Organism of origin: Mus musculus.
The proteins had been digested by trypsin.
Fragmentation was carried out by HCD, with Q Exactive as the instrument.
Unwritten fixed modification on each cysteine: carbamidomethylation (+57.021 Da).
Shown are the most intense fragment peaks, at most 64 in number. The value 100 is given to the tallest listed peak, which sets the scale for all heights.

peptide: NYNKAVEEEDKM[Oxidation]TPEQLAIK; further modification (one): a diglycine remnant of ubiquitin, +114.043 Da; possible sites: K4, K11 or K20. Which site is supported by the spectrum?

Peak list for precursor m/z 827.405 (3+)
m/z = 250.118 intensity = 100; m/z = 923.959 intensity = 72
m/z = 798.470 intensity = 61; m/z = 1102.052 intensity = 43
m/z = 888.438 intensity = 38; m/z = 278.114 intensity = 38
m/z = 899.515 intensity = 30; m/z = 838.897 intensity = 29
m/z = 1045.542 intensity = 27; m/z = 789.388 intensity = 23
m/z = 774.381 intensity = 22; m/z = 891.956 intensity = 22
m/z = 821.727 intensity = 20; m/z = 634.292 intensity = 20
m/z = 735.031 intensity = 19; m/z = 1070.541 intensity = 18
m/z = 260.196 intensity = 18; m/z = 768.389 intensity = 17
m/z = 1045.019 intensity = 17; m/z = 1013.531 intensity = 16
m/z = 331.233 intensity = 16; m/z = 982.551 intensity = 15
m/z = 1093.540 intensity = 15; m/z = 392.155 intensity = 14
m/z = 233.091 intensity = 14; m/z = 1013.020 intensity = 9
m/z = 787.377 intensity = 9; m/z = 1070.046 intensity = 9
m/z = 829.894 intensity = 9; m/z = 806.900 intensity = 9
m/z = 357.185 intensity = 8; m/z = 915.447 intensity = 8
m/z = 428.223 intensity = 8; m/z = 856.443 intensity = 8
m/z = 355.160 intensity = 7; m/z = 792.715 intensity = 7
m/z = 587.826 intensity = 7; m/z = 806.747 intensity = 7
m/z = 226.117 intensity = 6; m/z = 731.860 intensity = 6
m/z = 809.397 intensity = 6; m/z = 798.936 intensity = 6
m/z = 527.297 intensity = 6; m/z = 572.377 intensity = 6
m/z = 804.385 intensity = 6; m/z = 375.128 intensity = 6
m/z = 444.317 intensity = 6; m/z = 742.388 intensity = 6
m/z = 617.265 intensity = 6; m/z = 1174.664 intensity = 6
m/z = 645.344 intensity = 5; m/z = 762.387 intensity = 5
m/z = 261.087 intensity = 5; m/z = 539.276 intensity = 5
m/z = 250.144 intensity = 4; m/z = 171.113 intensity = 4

The modification is placed on K4, which gives NYNK[GG]AVEEEDKM[Oxidation]TPEQLAIK. y14(2+) at 838.897, y15(2+) at 888.438 and y16(2+) at 923.959 can be matched with the modification on K4, but not with it on K11. The assignment to K4 agrees with y7 at 798.470, y15(2+) at 888.438 and y16(2+) at 923.959, while the assignment to K20 does not.

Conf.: 99%
Annotated peaks: a2 250.118, y16(2+) 923.959, y7 798.470, y18(2+) 1102.052, y15(2+) 888.438, b2 278.114, y8 899.515, y14(2+) 838.897, y19(3+) 789.388, y13(2+) 774.381, y16-CH4SO(2+) 891.956, parent-NH3(3+) 821.727, b4 634.292, y18(3+) 735.031, y18-CH4SO(2+) 13C 1070.541, y2 260.196, y17(2+) 1045.019, y3 331.233, y9-CH4SO 982.551, y18-NH3(2+) 1093.540, b3 392.155, y17-CH4SO(2+) 1013.020, b6-NH3 787.377, y18-CH4SO(2+) 1070.046, y14-H2O(2+) 829.894, y14-CH4SO(2+) 806.900, internal NK[GG] 357.185, internal NK[GG]A 428.223, y15-CH4SO(2+) 856.443, internal PEQ 355.160, y10(2+) 587.826, y5 572.377, b6 804.385, b3-NH3 375.128, y4 444.317, y13-CH4SO(2+) 742.388, b4-NH3 617.265, y10 1174.664, y11(2+) 645.344, b2-NH3 261.087, internal AV 171.113